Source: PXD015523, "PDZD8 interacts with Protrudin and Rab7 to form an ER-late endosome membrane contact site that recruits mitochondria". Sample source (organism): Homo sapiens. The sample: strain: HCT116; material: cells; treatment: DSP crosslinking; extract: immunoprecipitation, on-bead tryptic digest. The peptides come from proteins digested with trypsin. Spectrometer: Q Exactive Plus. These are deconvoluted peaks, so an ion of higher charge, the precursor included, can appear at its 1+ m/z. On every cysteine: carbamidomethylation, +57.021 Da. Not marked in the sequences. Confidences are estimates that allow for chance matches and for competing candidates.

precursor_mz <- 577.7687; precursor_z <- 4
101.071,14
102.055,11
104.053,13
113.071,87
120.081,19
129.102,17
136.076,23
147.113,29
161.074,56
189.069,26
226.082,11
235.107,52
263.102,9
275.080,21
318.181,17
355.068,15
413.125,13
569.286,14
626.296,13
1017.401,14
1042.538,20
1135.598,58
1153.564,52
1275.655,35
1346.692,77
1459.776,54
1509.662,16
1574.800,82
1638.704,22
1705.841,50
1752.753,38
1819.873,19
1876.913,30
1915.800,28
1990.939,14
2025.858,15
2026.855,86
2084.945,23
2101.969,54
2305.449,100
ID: GMENGNMDLASQEKERLEEK (confidence 99%)
Mods: none
Molecular formula: C92H154N28O37S2
Error: -0.6 ppm
Explained intensity: 44%
Cleavages seen: 10 of 19
Species: Homo sapiens
Order taken from the database: G1-M2, S11-E19
Identified fragments: Imm-Q at 101.071, Imm-E at 102.055, Imm-M at 104.053, y1-H2O at 129.102, y1 at 147.113, a2 at 161.074, b2 at 189.069, y14^3+ at 569.286, y10 at 1275.655, y11 at 1346.692, y12 at 1459.776, y13 at 1574.800, y14 at 1705.841, y15 at 1819.873, y16 at 1876.913, y17 at 1990.939, y18-H2O at 2101.969